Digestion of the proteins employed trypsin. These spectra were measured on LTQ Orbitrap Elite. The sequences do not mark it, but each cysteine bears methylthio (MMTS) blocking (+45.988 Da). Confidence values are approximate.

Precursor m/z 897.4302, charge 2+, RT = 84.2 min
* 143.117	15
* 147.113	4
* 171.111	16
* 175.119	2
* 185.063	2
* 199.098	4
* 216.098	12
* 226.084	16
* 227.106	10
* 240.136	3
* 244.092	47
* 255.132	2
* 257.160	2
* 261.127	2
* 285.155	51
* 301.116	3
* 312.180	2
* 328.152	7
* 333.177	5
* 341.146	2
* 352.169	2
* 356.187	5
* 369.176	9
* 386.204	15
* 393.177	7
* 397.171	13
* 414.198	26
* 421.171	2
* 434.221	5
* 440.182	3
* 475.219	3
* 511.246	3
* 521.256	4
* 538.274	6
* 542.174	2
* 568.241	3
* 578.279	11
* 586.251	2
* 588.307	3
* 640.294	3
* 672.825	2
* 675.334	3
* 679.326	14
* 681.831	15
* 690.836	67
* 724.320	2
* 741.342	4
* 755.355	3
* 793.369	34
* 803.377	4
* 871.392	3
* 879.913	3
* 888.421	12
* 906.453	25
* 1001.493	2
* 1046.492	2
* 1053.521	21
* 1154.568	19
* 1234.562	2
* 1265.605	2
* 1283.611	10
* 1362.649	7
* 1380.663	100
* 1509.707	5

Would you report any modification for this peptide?
No modification to report.

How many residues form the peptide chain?
The peptide has 17 residues.

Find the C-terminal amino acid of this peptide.
Lysine (K)

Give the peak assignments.
y1 +K 147.113
y3 +GE 333.177
y4 +T 434.221
y5 +S 521.256
y6 +G 578.279
y7 +T 679.326
y8 +N 793.369
y9 +I 906.453
y10 +F 1053.521
y11 +T 1154.568
y12 +E 1283.611
y13 +P 1380.663
y13^2 690.836
y14 +E 1509.707
y14^2 755.355
b2 +GL 171.111
b3 +N 285.155
b4 +E 414.198
b5 +P 511.246
b6 +E 640.294
b7 +T 741.342
b9 +FI 1001.493
y12-18 1265.605
y13-18 1362.649
y13-18^2 681.831
y15-18^2 803.377
b4-17 397.171
b7-17 724.320
a2 143.117
a3 257.160
a4 386.204
NT internal 216.098
NE-18 internal 226.084
NE internal 244.092
PET internal 328.152
NEP internal 341.146
PETF internal 475.219

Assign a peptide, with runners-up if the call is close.
GLNEPETFINTGSTGEK
Assignment confidence: 99%
Other possibilities: nothing close

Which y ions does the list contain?
y1, y3, y4, y5, y6, y7, y8, y9, y10, y11, y12, y13 and y14.

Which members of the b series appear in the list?
b2, b3, b4, b5, b6, b7 and b9.

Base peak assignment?
m/z 1380.663: y13, the last 13 residues (PETFINTGSTGEK), charge 1+.